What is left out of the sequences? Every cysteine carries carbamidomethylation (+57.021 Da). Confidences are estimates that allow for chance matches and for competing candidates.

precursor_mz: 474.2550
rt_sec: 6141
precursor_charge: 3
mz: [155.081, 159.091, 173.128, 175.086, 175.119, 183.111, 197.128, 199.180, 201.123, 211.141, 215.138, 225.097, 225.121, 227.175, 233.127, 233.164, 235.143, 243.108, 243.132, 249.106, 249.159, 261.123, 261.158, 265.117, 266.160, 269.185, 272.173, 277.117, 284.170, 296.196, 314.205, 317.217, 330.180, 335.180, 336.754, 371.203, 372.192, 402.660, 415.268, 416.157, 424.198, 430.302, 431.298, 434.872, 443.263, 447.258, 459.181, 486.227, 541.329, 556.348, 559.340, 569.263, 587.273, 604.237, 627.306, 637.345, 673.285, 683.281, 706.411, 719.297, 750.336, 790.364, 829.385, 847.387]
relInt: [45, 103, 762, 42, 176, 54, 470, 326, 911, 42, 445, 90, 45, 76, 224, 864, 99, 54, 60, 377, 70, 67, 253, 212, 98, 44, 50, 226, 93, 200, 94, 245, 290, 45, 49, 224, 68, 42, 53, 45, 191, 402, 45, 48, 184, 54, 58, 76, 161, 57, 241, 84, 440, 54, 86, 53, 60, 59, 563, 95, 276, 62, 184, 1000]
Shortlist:
#1 FLSLLPYTDSHK | 99%
Elemental formula: C67H101N15O19; Monoisotopic mass: 1419.7398 Da; Share of listed intensity explained: 38%; Bonds covered: 7 of 11; Residues the ladder does not order: F1-L2, S3-L5, H11-K12
Ion assignments: {"y2": 284.170, "y3": 371.203, "y4": 486.227, "y5": 587.273, "y6": 750.336, "y7": 847.387, "y7 2+": 424.198, "b2": 261.158, "y2-H2O": 266.160, "y5-H2O": 569.263, "y7-H2O": 829.385, "b3-H2O": 330.180, "b4-H2O": 443.263, "b5-H2O": 556.348, "a2": 233.164, "internal LSL-H2O": 296.196, "internal LSL": 314.205}

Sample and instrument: The sample was digested using trypsin. The mass spectrometer used was Q Exactive, with HCD as the fragmentation method.